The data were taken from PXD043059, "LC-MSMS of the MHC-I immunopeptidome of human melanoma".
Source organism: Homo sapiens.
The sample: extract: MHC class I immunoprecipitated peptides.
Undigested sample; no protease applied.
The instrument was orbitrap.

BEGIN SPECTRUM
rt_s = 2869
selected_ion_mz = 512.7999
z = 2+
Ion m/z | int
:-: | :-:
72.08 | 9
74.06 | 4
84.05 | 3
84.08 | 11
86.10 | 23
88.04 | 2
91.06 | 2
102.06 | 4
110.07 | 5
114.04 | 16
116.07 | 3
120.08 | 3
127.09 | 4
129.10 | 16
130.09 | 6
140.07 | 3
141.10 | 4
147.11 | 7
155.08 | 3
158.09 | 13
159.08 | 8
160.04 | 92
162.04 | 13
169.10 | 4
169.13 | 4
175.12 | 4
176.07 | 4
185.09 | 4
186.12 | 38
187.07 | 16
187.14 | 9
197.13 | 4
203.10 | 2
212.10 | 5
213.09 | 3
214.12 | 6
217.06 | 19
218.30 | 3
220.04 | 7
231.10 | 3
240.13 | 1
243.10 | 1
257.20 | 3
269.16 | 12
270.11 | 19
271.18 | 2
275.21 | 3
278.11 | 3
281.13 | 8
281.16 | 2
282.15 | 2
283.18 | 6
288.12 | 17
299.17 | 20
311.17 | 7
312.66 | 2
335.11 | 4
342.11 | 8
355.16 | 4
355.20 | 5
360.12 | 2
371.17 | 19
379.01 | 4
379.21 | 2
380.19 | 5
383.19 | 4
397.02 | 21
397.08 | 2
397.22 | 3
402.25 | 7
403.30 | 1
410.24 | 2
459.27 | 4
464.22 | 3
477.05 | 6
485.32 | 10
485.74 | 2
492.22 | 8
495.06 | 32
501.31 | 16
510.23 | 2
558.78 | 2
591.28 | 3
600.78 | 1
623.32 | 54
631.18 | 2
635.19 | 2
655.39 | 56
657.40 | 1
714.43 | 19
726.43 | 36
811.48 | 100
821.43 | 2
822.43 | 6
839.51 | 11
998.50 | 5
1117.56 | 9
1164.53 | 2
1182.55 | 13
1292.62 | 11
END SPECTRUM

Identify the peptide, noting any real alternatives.
NVPGGVVAVGR (confidence 99%)

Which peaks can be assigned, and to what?
immonium V 72.08, y1-17 158.09, y1 175.12, a2 186.12, internal-PGG 212.10, b2 214.12, a3 283.18, b3 311.17, y4 402.25, internal-PGGVV 410.24, y5 501.31, y7 657.40, y8 714.43, y9 811.48

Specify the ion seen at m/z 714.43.
Assignment for m/z 714.43: y8, i.e. the last 8 residues (GGVVAVGR), charge 1+.

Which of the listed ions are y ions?
y1, y4, y5, y7, y8 and y9.